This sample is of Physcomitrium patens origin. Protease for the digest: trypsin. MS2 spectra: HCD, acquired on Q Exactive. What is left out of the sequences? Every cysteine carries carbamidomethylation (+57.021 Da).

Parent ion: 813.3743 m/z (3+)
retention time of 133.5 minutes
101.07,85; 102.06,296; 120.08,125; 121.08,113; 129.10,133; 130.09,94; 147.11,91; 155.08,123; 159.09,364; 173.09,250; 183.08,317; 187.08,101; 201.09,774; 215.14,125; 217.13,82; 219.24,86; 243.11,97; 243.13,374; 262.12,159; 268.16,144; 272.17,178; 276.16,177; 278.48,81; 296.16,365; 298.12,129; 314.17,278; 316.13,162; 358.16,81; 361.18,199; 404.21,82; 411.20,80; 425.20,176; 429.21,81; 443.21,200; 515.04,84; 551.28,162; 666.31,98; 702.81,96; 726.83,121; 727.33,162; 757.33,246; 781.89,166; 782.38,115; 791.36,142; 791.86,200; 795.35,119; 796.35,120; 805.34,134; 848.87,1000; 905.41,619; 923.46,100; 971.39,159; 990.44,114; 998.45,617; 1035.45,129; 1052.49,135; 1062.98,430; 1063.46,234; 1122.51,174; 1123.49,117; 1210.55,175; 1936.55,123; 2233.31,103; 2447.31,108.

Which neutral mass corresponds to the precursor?
2437.101 Da, which is the difference m/z − 1.00728 multiplied by 3.

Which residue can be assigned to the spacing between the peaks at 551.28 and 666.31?
That is a gap of 115.03, so it matches aspartate (D) (residue mass 115.03).

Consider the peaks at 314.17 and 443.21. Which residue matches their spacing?
Gap of 129.04 observed, consistent with residue mass 129.04 for glutamate (E).

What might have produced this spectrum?
EALEWLDENQSAEKEDFQEK
Certainty: firm, 99%

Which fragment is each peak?
y14²⁺	848.87
b2	201.09
y15²⁺	905.41
y16²⁺	998.45
y17²⁺	1062.98
int(LE)	243.13
b3-H2O	296.16
immonium W	159.09
b2-H2O	183.08
a1	102.06
b3	314.17
a2	173.09
b4	443.21
y13²⁺ isotope	791.86
y2	276.16
b4-H2O	425.20
y10	1210.55
y4	551.28
int(EW)	316.13
y12²⁺ isotope	727.33
y13²⁺	791.36
y8	1052.49
y1-H2O	129.10
int(EW-H2O)	298.12
int(LE-CO)	215.14
immonium F	120.08
y12²⁺	726.83
y6 isotope	796.35
y6	795.35
y7	923.46
y5	666.31
int(NQ)	243.11
y1-NH3	130.09
y1	147.11
immonium Q	101.07
y3	404.21
int(LEW)	429.21
int(LDE)	358.16
int(LEW-H2O)	411.20